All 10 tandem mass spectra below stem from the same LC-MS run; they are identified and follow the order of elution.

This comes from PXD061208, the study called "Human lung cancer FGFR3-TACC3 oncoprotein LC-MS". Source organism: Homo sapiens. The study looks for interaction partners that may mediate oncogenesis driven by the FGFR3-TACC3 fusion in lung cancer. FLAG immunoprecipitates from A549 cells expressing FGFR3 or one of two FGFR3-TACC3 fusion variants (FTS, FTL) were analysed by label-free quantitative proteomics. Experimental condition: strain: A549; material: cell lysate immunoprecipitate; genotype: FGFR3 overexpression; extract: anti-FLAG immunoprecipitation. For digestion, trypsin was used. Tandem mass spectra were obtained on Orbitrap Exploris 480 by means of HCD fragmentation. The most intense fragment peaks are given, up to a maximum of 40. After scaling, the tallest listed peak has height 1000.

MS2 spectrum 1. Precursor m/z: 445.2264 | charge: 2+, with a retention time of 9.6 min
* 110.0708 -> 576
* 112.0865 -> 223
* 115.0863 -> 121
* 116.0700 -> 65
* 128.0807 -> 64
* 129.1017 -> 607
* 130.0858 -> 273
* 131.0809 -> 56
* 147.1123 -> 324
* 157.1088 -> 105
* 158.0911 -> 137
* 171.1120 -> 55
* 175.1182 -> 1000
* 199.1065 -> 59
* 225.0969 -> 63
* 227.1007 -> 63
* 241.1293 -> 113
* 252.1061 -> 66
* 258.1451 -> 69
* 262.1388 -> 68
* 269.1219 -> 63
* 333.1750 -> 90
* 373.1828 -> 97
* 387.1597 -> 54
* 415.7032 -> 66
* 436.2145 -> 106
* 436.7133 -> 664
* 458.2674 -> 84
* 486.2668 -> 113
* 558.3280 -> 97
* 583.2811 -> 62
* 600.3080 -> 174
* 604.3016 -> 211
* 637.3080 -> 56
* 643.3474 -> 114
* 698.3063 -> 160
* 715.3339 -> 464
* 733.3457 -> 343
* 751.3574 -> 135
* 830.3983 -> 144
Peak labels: 112.0865 is imm(R-NH3), 157.1088 is y(1)-H2O+, 158.0911 is y(1)-NH3+, 175.1182 is y(1)+, 269.1219 is b(2)-NH3+, 373.1828 is b(3)+, 387.1597 is y(3)-NH3+, 436.7133 is precursor-NH3++, 458.2674 is a(4)+, 486.2668 is b(4)+, 583.2811 is b(5)-NH3+, 600.3080 is b(5)+, 604.3016 is y(5)+, 698.3063 is b(6)-NH3+, 715.3339 is b(6)+, 733.3457 is y(6)+
Best match: RESINDR [99%]
Error: -3.5 ppm | Intensity explained: 53% | Backbone bonds with an ion: 6 of 6 | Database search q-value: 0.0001 | Protein: Tyrosine-protein kinase BAZ1B (BAZ1B, Q9UIG0) | Location: 187-193 | Measured neutral mass: 888.438 Da | Residues whose order the peaks leave open: none

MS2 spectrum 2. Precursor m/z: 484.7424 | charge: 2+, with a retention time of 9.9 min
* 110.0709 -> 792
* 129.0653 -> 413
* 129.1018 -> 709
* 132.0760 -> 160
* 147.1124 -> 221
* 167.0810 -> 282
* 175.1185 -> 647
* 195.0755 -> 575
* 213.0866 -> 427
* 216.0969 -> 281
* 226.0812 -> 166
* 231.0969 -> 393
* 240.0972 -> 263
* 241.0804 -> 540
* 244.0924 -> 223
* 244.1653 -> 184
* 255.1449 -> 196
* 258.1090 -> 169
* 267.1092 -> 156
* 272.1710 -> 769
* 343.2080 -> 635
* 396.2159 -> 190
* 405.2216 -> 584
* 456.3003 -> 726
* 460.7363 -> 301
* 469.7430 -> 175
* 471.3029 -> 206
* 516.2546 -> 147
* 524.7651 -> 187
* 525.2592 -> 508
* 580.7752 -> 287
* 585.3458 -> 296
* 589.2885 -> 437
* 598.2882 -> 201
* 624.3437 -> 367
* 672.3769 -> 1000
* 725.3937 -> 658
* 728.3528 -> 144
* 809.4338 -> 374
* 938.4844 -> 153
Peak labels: 175.1185 is y(1)+, 216.0969 is a(2)+, 226.0812 is b(2)-H2O+, 244.0924 is b(2)+, 624.3437 is y(5)+, 725.3937 is y(6)+
Best match: NETGYTKR [90%]
Error: -2.1 ppm | Intensity explained: 15% | Backbone bonds with an ion: 3 of 7 | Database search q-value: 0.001 | Protein: E3 ubiquitin-protein ligase RBBP6 (RBBP6, Q7Z6E9) | Location: 324-331 | Measured neutral mass: 967.470 Da | Residues whose order the peaks leave open: N1-E2, G4-K7
Likely co-fragmented peptide: EEEQEHSNKAPR [z=3] - 272.1710 is y(2)+, 343.2080 is y(3)+, 471.3029 is y(4)+, 585.3458 is y(5)+, 672.3769 is y(6)+, 809.4338 is y(7)+, 938.4844 is y(8)+

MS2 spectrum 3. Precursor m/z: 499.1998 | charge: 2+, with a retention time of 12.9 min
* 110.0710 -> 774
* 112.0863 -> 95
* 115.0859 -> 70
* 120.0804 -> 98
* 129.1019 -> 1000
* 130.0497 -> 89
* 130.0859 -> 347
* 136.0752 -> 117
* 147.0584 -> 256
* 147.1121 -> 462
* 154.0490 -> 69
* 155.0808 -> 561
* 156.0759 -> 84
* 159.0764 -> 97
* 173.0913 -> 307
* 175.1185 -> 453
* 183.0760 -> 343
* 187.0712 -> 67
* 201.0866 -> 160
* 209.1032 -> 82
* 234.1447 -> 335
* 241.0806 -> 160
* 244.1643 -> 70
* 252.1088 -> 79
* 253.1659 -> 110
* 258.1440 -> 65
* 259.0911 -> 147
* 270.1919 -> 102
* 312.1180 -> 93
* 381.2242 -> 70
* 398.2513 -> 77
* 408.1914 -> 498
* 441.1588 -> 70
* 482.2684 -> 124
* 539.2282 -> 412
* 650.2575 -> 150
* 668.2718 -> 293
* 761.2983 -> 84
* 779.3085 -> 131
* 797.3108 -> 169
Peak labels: 129.1019 is y(1)-H2O+, 130.0859 is y(1)-NH3+, 147.1121 is y(1)+, 173.0913 is a(2)+, 183.0760 is b(2)-H2O+, 201.0866 is b(2)+, 234.1447 is y(2)+, 241.0806 is internal-EE-H2O, 259.0911 is internal-EE, 312.1180 is b(3)-H2O+, 408.1914 is y(3)+, 441.1588 is b(4)-H2O+, 539.2282 is y(4)+, 650.2575 is y(5)-H2O+, 668.2718 is y(5)+, 779.3085 is y(6)-H2O+, 797.3108 is y(6)+
Best match: EAEEMC[+71.0371]SK [90%]
Measured neutral mass: 996.385 Da

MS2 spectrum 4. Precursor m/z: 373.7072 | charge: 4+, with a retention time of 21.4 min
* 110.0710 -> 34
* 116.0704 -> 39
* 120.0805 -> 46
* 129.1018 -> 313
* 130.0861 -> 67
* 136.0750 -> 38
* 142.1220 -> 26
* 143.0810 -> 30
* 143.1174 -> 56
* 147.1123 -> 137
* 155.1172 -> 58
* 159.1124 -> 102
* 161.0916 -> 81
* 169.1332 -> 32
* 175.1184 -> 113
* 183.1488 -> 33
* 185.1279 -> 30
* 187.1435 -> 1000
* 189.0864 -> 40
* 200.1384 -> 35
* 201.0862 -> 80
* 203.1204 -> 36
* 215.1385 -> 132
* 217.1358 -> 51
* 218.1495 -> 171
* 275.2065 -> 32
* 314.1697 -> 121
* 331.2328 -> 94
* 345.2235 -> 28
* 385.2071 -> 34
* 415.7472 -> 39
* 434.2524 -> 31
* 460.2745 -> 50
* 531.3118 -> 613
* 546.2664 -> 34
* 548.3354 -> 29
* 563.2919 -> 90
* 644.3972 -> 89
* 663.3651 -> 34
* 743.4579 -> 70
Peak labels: 129.1018 is y(1)-H2O+, 130.0861 is y(1)-NH3+, 147.1123 is y(1)+, 203.1204 is a(2)+, 275.2065 is y(2)+, 531.3118 is y(5)-NH3+, 548.3354 is y(5)+, 663.3651 is y(6)+
Best match: VMIKEEVDSSVKK [85%]; or none of these [15%]
Error: -1.2 ppm | Intensity explained: 30% | Backbone bonds with an ion: 4 of 12 | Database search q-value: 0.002 | Protein: SPATS2-like protein (SPATS2L, Q9NUQ6) | Location: 240-252 | Measured neutral mass: 1490.800 Da | Residues whose order the peaks leave open: V1-V7, S9-V11

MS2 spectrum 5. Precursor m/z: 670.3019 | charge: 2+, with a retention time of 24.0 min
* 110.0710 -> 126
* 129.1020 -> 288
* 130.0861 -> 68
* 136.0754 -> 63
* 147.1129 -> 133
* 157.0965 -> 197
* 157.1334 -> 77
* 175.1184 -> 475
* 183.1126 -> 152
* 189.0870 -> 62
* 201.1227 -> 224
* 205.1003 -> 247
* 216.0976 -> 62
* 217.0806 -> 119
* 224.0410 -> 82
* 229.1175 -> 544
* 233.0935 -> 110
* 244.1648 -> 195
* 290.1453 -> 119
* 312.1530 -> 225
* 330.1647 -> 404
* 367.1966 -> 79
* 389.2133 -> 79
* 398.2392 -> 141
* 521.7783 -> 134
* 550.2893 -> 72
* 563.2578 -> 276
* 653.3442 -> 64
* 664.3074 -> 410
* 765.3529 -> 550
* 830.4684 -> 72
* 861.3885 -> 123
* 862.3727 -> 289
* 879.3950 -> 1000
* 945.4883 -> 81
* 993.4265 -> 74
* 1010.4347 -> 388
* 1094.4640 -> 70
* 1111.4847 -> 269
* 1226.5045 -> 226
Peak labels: 175.1184 is y(1)+, 189.0870 is internal-DT-CO, 201.1227 is a(2)+, 205.1003 is internal-TM-CO, 216.0976 is internal-NT, 217.0806 is internal-DT, 229.1175 is b(2)+, 233.0935 is internal-TM, 290.1453 is y(2)+, 312.1530 is b(3)-H2O+, 330.1647 is b(3)+, 389.2133 is y(3)+, 563.2578 is y(4)+, 664.3074 is y(5)+, 765.3529 is y(6)+, 861.3885 is y(7)-H2O+, 862.3727 is y(7)-NH3+, 879.3950 is y(7)+, 1010.4347 is y(8)+, 1094.4640 is y(9)-NH3+, 1111.4847 is y(9)+, 1226.5045 is y(10)+
Best match: LDTMNTTC[+71.0371]VDR [90%]
Protein: Nuclear cap-binding protein subunit 1 (NCBP1, Q09161) | Location: 402-412 | Measured neutral mass: 1338.589 Da

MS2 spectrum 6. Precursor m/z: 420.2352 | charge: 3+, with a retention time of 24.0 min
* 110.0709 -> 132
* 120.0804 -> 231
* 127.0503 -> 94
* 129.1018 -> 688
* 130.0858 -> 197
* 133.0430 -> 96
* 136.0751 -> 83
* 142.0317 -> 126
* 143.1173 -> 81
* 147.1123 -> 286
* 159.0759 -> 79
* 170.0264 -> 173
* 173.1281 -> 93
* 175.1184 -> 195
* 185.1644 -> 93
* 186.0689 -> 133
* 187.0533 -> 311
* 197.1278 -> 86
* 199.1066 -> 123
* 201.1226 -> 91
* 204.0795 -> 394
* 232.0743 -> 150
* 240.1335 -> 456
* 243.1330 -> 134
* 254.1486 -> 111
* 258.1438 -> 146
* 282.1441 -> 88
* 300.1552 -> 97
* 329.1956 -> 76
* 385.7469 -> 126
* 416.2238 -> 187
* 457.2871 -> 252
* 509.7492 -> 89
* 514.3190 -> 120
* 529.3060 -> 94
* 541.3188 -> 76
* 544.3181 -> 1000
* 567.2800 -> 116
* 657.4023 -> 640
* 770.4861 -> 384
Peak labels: 129.1018 is y(1)-H2O+, 130.0858 is y(1)-NH3+, 147.1123 is y(1)+, 159.0759 is internal-GT, 173.1281 is internal-TV-CO, 201.1226 is internal-TV, 204.0795 is a(2)+, 232.0743 is b(2)+, 240.1335 is internal-GTV-H2O, 258.1438 is internal-GTV, 385.7469 is y(7)++, 457.2871 is y(4)+, 514.3190 is y(10)++, 544.3181 is y(5)+, 657.4023 is y(6)+, 770.4861 is y(7)+
Best match: GC[+71.0371]GTVLLSGPRK [90%]
Protein: Large ribosomal subunit protein eL18 (RPL18, Q07020) | Location: 133-144 | Measured neutral mass: 1257.684 Da

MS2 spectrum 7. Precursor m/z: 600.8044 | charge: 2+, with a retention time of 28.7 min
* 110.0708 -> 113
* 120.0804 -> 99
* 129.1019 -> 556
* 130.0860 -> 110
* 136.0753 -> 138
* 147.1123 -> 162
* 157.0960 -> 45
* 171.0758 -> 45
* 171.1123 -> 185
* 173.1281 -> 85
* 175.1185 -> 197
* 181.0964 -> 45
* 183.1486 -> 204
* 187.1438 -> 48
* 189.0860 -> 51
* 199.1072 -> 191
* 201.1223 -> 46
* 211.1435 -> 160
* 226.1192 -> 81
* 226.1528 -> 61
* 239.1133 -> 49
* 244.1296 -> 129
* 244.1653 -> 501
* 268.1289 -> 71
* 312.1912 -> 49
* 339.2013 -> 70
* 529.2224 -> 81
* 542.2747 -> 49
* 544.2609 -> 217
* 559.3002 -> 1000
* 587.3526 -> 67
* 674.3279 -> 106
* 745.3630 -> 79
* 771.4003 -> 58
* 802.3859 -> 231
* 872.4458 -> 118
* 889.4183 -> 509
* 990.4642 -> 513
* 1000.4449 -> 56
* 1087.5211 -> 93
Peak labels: 171.0758 is internal-TS-H2O, 171.1123 is internal-PT-CO, 175.1185 is y(1)+, 181.0964 is internal-PT-H2O, 183.1486 is a(2)+, 189.0860 is internal-TS, 199.1072 is internal-PT, 211.1435 is b(2)+, 312.1912 is b(3)+, 529.2224 is internal-PTSGAD, 542.2747 is y(4)-NH3+, 544.2609 is y(10)++, 559.3002 is y(4)+, 674.3279 is y(5)+, 745.3630 is y(6)+, 802.3859 is y(7)+, 889.4183 is y(8)+, 990.4642 is y(9)+, 1087.5211 is y(10)+
Best match: LPTSGADPLC[+71.0371]R [90%]
Protein: Retinoic acid-induced protein 1 (RAI1, Q7Z5J4) | Location: 1391-1401 | Measured neutral mass: 1199.594 Da

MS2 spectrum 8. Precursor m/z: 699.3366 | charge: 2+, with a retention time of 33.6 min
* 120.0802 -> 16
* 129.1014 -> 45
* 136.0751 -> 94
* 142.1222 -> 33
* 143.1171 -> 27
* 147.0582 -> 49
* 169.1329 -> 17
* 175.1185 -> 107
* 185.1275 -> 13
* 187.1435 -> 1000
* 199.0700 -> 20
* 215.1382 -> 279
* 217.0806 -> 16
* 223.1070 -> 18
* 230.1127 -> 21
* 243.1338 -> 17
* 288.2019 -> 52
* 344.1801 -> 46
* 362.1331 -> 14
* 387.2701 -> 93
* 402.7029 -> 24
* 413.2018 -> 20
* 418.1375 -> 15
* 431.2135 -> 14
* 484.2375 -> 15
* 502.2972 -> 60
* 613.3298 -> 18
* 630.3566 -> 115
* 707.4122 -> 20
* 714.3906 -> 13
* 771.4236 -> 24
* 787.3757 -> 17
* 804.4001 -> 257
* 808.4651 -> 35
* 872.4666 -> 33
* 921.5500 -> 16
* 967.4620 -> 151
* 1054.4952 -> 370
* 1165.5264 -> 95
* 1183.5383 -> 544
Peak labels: 136.0751 is imm(Y), 175.1185 is y(1)+, 187.1435 is a(2)+, 199.0700 is internal-ES-H2O, 215.1382 is b(2)+, 217.0806 is internal-ES, 243.1338 is internal-IE, 288.2019 is y(2)+, 344.1801 is b(3)+, 387.2701 is y(3)+, 402.7029 is y(6)++, 413.2018 is b(4)-H2O+, 418.1375 is internal-C[+71.0371]QD, 431.2135 is b(4)+, 484.2375 is y(7)++, 502.2972 is y(4)+, 613.3298 is y(5)-NH3+, 630.3566 is y(5)+, 787.3757 is y(6)-NH3+, 804.4001 is y(6)+, 967.4620 is y(7)+, 1054.4952 is y(8)+, 1165.5264 is y(9)-H2O+, 1183.5383 is y(9)+
Best match: TIESYC[+71.0371]QDVLR [90%]
Protein: Guanine nucleotide-binding protein-like 3-like protein (GNL3L, Q9NVN8) | Location: 84-94 | Measured neutral mass: 1396.659 Da

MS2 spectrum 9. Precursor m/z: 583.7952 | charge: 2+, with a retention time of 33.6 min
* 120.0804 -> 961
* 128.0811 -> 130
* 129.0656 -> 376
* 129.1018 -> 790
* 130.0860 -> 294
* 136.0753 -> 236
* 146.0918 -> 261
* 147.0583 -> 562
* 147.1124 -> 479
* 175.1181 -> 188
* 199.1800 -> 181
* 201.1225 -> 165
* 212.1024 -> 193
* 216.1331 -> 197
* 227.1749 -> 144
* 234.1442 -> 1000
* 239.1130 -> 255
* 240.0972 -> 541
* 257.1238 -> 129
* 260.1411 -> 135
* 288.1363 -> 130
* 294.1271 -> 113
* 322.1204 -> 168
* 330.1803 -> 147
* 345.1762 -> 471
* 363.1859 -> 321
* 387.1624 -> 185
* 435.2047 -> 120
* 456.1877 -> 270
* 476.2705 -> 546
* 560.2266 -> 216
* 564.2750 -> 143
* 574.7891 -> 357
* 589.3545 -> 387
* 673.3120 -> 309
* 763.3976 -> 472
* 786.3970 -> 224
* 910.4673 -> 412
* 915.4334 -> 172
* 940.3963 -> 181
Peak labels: 120.0804 is imm(F), 129.1018 is y(1)-H2O+, 130.0860 is y(1)-NH3+, 147.1124 is y(1)+, 199.1800 is internal-IL-CO, 216.1331 is y(2)-H2O+, 227.1749 is internal-IL, 234.1442 is y(2)+, 239.1130 is b(2)-H2O+, 240.0972 is b(2)-NH3+, 257.1238 is b(2)+, 260.1411 is internal-C[+71.0371]I-CO, 288.1363 is internal-C[+71.0371]I, 294.1271 is internal-FC[+71.0371]-CO, 322.1204 is internal-FC[+71.0371], 345.1762 is y(3)-H2O+, 363.1859 is y(3)+, 387.1624 is b(3)-NH3+, 435.2047 is internal-FC[+71.0371]I, 476.2705 is y(4)+, 560.2266 is b(4)-H2O+, 574.7891 is precursor-H2O++, 589.3545 is y(5)+, 673.3120 is b(5)-H2O+, 763.3976 is y(6)+, 786.3970 is b(6)-H2O+, 910.4673 is y(7)+, 915.4334 is b(7)-H2O+
Best match: QQFC[+71.0371]ILESK [90%]
Protein: Proline-rich protein 11 (PRR11, Q96HE9) | Location: 117-125 | Measured neutral mass: 1165.576 Da

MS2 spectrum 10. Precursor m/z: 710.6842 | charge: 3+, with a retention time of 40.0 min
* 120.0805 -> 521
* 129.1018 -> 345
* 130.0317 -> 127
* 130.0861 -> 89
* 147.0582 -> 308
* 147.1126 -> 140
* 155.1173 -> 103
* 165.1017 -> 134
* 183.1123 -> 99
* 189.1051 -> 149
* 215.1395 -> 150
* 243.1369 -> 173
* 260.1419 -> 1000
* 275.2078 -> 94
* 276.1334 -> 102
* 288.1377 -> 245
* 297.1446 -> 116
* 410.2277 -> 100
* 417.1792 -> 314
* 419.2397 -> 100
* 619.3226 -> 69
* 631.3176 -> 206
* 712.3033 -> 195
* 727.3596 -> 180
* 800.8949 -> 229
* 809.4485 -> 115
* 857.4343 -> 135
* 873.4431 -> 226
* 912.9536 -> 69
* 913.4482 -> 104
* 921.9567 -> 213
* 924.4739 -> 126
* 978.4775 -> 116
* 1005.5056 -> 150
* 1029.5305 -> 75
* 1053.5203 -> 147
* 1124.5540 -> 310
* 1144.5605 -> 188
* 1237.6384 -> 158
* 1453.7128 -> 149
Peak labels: 120.0805 is imm(F), 129.1018 is y(1)-H2O+, 130.0861 is y(1)-NH3+, 147.0582 is a(1)+, 147.1126 is y(1)+, 260.1419 is a(2)+, 275.2078 is y(2)+, 288.1377 is b(2)+, 417.1792 is b(3)+, 619.3226 is y(10)++, 727.3596 is y(12)++, 800.8949 is y(13)++, 809.4485 is y(6)+, 857.4343 is y(14)++, 912.9536 is y(15)-H2O++, 913.4482 is y(15)-NH3++, 921.9567 is y(15)++, 924.4739 is y(7)+, 1053.5203 is y(8)+, 1124.5540 is y(9)+, 1237.6384 is y(10)+, 1453.7128 is y(12)+
Best match: C[+71.0371]LELFSELAEDKENYKK [90%]
Protein: Heat shock protein HSP 90-beta (HSP90AB1, P08238) | Location: 412-428 | Measured neutral mass: 2129.031 Da